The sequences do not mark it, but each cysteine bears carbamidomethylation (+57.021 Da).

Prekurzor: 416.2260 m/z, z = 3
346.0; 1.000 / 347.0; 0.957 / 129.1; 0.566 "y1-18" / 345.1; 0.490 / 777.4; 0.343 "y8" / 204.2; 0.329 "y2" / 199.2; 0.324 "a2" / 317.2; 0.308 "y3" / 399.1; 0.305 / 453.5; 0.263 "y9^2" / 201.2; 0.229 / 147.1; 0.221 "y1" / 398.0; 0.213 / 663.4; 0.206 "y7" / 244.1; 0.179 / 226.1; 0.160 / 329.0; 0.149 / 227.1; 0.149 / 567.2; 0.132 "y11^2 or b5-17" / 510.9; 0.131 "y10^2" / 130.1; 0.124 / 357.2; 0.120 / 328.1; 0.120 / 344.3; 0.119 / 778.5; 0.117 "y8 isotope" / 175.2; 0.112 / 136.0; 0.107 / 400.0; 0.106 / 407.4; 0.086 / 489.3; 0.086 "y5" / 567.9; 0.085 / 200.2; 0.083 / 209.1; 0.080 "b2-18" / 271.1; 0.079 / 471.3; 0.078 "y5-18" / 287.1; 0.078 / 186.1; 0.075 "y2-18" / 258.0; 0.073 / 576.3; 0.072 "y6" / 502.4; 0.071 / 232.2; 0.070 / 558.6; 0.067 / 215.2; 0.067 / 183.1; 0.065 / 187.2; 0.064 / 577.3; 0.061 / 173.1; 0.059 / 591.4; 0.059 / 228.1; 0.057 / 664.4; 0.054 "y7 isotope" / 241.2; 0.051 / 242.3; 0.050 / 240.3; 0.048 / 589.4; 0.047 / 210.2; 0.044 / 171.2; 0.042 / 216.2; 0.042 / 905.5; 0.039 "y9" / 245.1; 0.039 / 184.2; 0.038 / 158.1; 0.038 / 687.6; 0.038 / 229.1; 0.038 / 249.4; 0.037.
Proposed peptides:
  LLDKNSSGDIGK 0.99
Modifications: none
Calculated monoisotopic mass: 1245.6565 Da
Intensity explained: 35%
Bonds covered: 9 of 11
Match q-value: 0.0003
Protein match: SPARC-related modular calcium-binding protein 2 (SMOC2, Q9H3U7)
Observed mass: 1245.656 Da

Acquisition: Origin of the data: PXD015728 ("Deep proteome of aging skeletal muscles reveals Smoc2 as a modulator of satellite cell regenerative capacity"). Sample: Homo sapiens. The sample was digested using trypsin. The instrument used was Orbitrap Fusion Lumos. Expect fragment mass errors of up to 0.5 m/z.